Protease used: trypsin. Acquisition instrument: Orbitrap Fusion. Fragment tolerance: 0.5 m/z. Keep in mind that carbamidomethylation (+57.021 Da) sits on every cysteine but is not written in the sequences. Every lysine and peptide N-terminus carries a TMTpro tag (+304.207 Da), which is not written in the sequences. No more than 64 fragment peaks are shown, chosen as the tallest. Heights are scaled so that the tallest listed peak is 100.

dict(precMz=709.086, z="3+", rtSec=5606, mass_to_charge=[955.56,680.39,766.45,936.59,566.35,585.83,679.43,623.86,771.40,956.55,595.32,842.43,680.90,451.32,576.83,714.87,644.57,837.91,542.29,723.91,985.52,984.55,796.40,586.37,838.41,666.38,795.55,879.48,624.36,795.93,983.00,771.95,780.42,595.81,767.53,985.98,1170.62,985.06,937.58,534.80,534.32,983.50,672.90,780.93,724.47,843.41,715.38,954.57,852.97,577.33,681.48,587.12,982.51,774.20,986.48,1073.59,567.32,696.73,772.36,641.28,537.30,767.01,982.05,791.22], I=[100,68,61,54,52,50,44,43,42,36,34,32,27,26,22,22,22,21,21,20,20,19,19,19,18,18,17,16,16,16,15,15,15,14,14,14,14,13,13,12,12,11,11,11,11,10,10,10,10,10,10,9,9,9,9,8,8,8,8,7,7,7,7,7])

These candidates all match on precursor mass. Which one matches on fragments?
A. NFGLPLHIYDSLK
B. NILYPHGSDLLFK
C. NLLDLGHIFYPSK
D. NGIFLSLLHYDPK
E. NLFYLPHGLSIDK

(E)
The number of matched b and y ions is 8 for A, 3 for B, 3 for C, 4 for D and 18 for E.

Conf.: secure
Peak labels: 451.32 -> y(1), 566.35 -> y(2), 766.45 -> y(4), 879.48 -> y(5), 936.59 -> y(6), 1073.59 -> y(7), 537.30 -> y(7)^2+, 1170.62 -> y(8), 585.83 -> y(8)^2+, 842.43 -> b(4), 955.56 -> b(5), 595.32 -> b(7)^2+, 623.86 -> b(8)^2+, 680.39 -> b(9)^2+, 780.42 -> b(11)^2+, 837.91 -> b(12)^2+, 771.40 -> b(11)-H2O^2+, 679.43 -> y(3) or b(3), 714.87 -> b(10)-H2O^2+ or y(10)-H2O^2+, 723.91 -> b(10)^2+ or y(10)^2+, 567.32 -> y(2) M+1, 843.41 -> b(4) M+1, 956.55 -> b(5) M+1